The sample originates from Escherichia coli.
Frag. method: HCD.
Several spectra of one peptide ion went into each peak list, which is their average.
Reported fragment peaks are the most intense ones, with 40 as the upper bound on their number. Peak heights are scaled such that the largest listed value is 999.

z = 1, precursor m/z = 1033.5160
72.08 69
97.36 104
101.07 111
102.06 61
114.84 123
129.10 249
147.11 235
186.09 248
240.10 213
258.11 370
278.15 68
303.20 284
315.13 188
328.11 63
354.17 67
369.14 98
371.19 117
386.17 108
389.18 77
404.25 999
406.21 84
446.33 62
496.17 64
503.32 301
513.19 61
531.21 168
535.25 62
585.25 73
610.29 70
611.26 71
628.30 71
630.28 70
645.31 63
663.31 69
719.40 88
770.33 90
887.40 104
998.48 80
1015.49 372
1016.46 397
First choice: GQESEVTGVK [0.99]
Modifications: none | Theoretical neutral mass: 1032.5088 Da | Bonds covered: 6 of 9 | Organism: Escherichia coli
Fragment annotation: 72.08 [immonium V]; 101.07 [immonium Q]; 102.06 [immonium E]; 129.10 [y1-H2O]; 147.11 [y1]; 186.09 [b2]; 240.10 [QE-H2O internal]; 258.11 [QE internal]; 303.20 [y3]; 315.13 [b3]; 404.25 [y4]; 503.32 [y5]; 513.19 [b5-H2O]; 531.21 [b5]; 630.28 [b6]; 719.40 [y7]; 770.33 [b8-H2O]; 887.40 [b9]